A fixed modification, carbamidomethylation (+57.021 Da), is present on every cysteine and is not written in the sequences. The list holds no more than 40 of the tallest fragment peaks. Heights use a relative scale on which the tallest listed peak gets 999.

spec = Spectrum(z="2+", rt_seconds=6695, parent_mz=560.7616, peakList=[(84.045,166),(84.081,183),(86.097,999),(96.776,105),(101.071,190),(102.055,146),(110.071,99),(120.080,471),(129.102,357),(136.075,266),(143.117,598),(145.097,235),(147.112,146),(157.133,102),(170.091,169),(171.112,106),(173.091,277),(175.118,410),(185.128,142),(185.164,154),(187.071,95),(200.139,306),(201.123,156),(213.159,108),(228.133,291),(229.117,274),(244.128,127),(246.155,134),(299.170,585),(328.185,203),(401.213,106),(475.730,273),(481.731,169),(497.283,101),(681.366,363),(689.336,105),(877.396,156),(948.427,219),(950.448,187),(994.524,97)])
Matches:
* TAAGMEQAWR	90%
Modified residues: none; Theoretical neutral mass: 1119.5131 Da; Matched intensity: 22%; Bond coverage: 4 of 9; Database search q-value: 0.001
Fragment assignments:
- Imm-E-H2O, 84.045
- Imm-Q, 101.071
- Imm-E, 102.055
- a2+, 145.097
- b2+, 173.091
- y1+, 175.118
- b3+, 244.128
- y5+, 689.336
- y7+, 877.396
- y8+, 948.427

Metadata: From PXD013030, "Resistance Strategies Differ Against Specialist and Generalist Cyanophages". Experimental condition: organism: Synechococcus; treatment: cyanophage infection. The sample was digested using trypsin. Instrument and fragmentation method: Q Exactive, HCD.